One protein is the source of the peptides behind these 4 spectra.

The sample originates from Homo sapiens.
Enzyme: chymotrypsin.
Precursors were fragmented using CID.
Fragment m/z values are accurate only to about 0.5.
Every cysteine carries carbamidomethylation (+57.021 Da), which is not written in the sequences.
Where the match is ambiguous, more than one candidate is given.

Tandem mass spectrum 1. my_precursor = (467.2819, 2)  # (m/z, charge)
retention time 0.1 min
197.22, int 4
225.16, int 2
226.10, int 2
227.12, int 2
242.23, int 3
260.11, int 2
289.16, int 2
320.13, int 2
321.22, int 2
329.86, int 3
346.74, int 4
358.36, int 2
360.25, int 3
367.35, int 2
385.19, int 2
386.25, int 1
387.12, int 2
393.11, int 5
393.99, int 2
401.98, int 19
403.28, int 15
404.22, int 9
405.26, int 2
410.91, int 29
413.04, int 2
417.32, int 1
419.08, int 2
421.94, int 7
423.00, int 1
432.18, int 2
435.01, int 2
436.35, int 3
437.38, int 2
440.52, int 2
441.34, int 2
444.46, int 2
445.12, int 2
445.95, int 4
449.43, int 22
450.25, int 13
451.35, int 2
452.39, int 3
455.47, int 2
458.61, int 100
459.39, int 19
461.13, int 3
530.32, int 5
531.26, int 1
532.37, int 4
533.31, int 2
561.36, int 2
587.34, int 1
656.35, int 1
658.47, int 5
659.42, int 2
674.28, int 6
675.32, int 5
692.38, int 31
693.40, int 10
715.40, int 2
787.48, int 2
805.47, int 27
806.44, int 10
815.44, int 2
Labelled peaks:
ion	m/z
y4	404.22
y5 +K	532.37
y6 +C	692.38
y6 2+	346.74
y7 +I	805.47
y7 2+	403.28
b2 +KI	242.23
b4 +CK	530.32
b5 +K	658.47
b7 2+ +GS	401.98
y6-H2O	674.28
y7-H2O	787.48
b3-NH3	385.19
precursor-H2O 2+	458.61
y4 iso1	405.26
b4 iso1	531.26
y5 iso1	533.31
b5 iso1	659.42
y6 iso1	693.40
y7 iso1	806.44
Matches:
1) KICKKGSL, probability 0.99

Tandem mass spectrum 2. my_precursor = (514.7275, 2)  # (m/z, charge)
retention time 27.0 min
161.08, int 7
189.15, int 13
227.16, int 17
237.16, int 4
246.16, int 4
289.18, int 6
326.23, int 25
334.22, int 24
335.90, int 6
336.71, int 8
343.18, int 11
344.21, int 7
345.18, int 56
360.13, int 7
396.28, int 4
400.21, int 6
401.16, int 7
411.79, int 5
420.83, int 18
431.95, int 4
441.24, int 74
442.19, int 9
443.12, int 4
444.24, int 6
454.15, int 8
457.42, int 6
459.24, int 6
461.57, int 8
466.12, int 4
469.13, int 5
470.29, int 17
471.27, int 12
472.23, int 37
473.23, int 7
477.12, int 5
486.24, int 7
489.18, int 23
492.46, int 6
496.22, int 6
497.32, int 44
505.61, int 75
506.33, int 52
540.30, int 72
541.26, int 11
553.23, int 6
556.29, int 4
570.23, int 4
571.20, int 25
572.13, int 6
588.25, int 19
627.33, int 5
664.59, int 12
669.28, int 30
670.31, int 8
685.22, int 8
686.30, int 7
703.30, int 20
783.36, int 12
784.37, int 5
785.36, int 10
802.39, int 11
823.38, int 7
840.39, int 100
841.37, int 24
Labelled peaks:
ion	m/z
y2 +HA	227.16
y3 +V	326.23
y4 +D	441.24
y5 +V	540.30
y6 +E	669.28
y7 +N	783.36
y8 +G	840.39
y8 2+	420.83
y9 2+ +M	486.24
b2 +GM	189.15
b3 +G	246.16
b4 +N	360.13
b5 +E	489.18
b6 +V	588.25
b7 +D	703.30
b8 +V	802.39
b9 2+ +H	470.29
y8-NH3	823.38
b4-NH3	343.18
b6-H2O	570.23
b6-NH3	571.20
b7-H2O	685.22
b8-NH3	785.36
a2	161.08
precursor-H2O 2+	505.61
y4 iso1	442.19
y5 iso1	541.26
b6-NH3 iso1	572.13
y6 iso1	670.31
y8 iso1	841.37
Matches:
1) GMGNEVDVHA, probability 0.99

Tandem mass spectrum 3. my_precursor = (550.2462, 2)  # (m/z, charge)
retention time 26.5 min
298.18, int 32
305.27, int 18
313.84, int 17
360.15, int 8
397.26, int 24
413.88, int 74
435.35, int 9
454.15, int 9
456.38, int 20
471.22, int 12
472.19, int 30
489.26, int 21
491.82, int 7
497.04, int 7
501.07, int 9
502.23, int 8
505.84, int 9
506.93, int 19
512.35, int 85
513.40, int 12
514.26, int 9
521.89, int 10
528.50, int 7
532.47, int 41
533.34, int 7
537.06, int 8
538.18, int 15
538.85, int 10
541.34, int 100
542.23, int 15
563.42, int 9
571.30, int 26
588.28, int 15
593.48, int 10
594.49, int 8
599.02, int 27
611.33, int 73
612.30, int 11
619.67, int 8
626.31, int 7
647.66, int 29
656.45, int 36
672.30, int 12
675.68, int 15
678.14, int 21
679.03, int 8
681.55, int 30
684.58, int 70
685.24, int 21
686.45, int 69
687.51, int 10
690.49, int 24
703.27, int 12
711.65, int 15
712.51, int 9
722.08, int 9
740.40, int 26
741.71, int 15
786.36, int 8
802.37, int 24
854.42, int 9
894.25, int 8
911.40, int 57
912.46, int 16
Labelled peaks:
ion	m/z
y3 +HAA	298.18
y4 +V	397.26
y5 +D	512.35
y6 +V	611.33
y7 +E	740.40
y8 +N	854.42
y9 +G	911.40
y9 2+	456.38
y10 2+ +M	521.89
b4	360.15
b5 +E	489.26
b6 +V	588.28
b7 +D	703.27
b8 +V	802.37
b5-H2O	471.22
b5-NH3	472.19
b6-NH3	571.30
b7-H2O	685.24
precursor-H2O 2+	541.34
y5 iso1	513.40
y6 iso1	612.30
y9 iso1	912.46
Matches:
1) GMGNEVDVHAA, probability 0.99

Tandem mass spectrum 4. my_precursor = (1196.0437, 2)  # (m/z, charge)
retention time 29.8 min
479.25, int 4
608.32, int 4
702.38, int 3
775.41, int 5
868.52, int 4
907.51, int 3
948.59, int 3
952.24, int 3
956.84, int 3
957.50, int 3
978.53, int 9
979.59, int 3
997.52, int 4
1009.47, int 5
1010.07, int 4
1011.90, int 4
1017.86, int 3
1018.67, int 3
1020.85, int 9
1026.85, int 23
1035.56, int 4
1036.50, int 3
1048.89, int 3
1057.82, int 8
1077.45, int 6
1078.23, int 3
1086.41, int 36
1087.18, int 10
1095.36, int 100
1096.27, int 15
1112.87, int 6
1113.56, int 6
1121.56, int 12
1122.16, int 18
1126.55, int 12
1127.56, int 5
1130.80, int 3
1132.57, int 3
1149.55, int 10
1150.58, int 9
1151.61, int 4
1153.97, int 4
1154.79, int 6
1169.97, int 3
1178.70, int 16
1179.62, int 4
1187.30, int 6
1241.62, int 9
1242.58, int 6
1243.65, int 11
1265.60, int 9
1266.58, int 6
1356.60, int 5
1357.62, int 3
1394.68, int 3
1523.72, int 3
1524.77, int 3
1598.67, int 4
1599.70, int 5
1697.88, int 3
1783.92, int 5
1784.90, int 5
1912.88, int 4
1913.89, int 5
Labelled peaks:
ion	m/z
y4	479.25
y5 +E	608.32
y7 +FI	868.52
y8 +E	997.52
y9 +E	1126.55
y10 +D	1241.62
y11 +D	1356.60
y13 +NK	1598.67
y14 +V	1697.88
y17 2+ +PEK	1026.85
y18 2+ +H	1095.36
b8	907.51
b9 +K	1035.56
b11 +DD	1265.60
b12 +E	1394.68
b13 +E	1523.72
b15 +FI	1783.92
b16 +E	1912.88
b18 2+ +SN	1057.82
b19 2+ +K	1121.56
y18-H2O 2+	1086.41
b7-H2O	775.41
b10-H2O	1132.57
precursor-H2O 2+	1187.30
b9 iso1	1036.50
y9 iso1	1127.56
y10 iso1	1242.58
b11 iso1	1266.58
y11 iso1	1357.62
b13 iso1	1524.77
y13 iso1	1599.70
b15 iso1	1784.90
b16 iso1	1913.89
Matches:
1) SDHPEKVNKDDEEFIESNKM, probability 0.99

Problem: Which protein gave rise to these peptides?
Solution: Ceruloplasmin (CP, P00450).

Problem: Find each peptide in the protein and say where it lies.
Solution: GMGNEVDVHA (287-296), GMGNEVDVHAA (287-297), KICKKGSL (558-565), SDHPEKVNKDDEEFIESNKM (939-958).

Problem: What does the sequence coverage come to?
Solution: 4% of the protein: 39 of 1065 residues.